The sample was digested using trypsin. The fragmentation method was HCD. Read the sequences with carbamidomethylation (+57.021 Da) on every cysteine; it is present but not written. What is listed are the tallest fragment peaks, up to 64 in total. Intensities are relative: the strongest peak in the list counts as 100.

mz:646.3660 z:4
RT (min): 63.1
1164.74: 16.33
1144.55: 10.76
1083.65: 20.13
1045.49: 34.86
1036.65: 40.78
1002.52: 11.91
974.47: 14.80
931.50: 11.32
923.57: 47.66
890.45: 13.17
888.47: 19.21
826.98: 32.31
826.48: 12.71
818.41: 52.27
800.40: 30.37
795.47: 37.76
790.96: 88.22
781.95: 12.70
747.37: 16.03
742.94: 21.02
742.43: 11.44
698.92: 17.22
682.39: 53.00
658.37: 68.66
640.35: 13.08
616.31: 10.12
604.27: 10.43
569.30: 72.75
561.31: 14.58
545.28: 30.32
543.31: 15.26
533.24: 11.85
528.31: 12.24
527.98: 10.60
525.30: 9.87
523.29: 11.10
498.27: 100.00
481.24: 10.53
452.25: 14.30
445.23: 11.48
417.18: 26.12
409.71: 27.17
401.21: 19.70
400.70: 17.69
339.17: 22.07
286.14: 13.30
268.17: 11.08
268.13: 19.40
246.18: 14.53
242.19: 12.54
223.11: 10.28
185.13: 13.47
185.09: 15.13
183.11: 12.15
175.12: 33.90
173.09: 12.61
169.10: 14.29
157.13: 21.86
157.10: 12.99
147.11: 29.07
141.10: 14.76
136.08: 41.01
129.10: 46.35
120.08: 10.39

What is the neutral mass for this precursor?
First m/z − 1.00728, then × 4: 2581.435 Da.

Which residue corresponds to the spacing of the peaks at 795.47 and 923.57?
A gap of 128.10 fits lysine (K), residue mass 128.09.

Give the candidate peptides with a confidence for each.
M(ox)QKEITALAPSTMKIKIIAPPER
Estimated confidence: very strong
Runners-up: none

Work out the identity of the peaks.
- y(1), 175.12
- y(4), 498.27
- y(5), 569.30
- y(6), 682.39
- y(7), 795.47
- y(8), 923.57
- y(9), 1036.65
- y(10), 1164.74
- y(12) 2+, 698.92
- y(13) 2+, 742.43
- y(14) 2+, 790.96
- y(15) 2+, 826.48
- b(4), 533.24
- b(6), 747.37
- b(7), 818.41
- b(7) 2+, 409.71
- b(8), 931.50
- b(9), 1002.52
- y(4)-NH3, 481.24
- y(14)-H2O 2+, 781.95
- b(7)-H2O, 800.40
- b(7)-H2O 2+, 400.70
- int. AP-CO, 141.10
- int. PS-CO, 157.10
- int. AL-CO, 157.13
- int. AP, 169.10
- int. TA, 173.09
- int. PS, 185.09
- int. AL, 185.13
- int. KI, 242.19
- int. PST-H2O, 268.13
- int. PST, 286.14
- int. PSTM, 417.18
- int. PSTMK, 545.28

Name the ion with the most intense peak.
At m/z 498.27 the ion is y(4), which denotes the last 4 residues (PPER), charge 1+.

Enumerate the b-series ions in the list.
b4, b6, b7, b8 and b9.

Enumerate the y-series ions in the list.
y1, y4, y5, y6, y7, y8, y9, y10, y12, y13, y14 and y15.

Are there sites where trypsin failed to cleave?
The missed-cleavage count is 3, with no cut after K3, K14 and K16.